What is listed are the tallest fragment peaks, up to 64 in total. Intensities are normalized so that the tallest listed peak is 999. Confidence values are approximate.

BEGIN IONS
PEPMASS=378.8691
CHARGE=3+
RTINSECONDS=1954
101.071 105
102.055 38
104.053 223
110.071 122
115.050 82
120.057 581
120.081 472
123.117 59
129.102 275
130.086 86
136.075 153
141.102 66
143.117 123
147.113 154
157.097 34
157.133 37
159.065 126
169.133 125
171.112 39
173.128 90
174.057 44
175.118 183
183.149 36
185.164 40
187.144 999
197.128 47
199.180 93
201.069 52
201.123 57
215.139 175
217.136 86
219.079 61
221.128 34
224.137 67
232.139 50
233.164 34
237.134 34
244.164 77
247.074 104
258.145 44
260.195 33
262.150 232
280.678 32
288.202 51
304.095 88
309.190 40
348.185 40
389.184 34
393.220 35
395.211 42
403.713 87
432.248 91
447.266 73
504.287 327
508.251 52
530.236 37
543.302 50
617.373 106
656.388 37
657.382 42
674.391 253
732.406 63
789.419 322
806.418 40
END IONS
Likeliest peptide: TLMDGLK[GG]SR 99%
Modifications: a diglycine remnant of ubiquitin on K7; Theoretical neutral mass: 1133.5863 Da; Intensity explained: 41%; Observed mass: 1133.585 Da; Cleavage: one end was not made by the enzyme; Stretches of unproven order: T1-L2
Fragment annotation: 175.118 y1 | 262.150 y2 | 504.287 y3 | 617.373 y4 | 309.190 y4^2 | 674.391 y5 | 789.419 y6 | 395.211 y6^2 | 215.139 b2 | 656.388 y5-H2O | 197.128 b2-H2O | 187.144 a2 | 304.095 internal MDG | 104.053 imm(M)

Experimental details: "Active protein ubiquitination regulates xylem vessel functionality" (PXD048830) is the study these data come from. Sample from Arabidopsis thaliana. The sample: material: seedling; treatment: dexamethasone (DEX); dose: 10 uM; time: 6 h; medium: Murashige and Skoog medium; extract: ubiquitin remnant (K-ε-GG) peptide immunoprecipitation. The digest was prepared with trypsin. Spectra from Q Exactive Plus, fragmentation method HCD.